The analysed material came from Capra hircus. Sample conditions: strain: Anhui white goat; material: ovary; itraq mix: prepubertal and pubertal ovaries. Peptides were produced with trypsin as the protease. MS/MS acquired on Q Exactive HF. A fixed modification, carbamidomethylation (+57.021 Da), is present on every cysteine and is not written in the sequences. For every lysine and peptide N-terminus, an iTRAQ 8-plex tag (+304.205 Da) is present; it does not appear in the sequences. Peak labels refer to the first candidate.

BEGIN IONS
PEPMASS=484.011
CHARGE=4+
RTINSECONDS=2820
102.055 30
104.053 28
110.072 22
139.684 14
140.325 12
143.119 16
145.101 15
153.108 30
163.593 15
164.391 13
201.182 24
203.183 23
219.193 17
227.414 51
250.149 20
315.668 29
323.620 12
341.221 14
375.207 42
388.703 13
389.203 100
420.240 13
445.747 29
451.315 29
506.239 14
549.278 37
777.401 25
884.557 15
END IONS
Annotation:
mz,ion
102.055,E immonium
104.053,M immonium
110.072,H immonium
250.149,b2++
315.668,b3++
389.203,b4++
445.747,b5++
451.315,y1
777.401,b4
First choice: HGMFLMAFENK
Estimated confidence: 99%
Monoisotopic mass: 1932.0211 Da
Backbone bonds with an ion: 5 of 10
Order taken from the database: H1-G2, M6-N10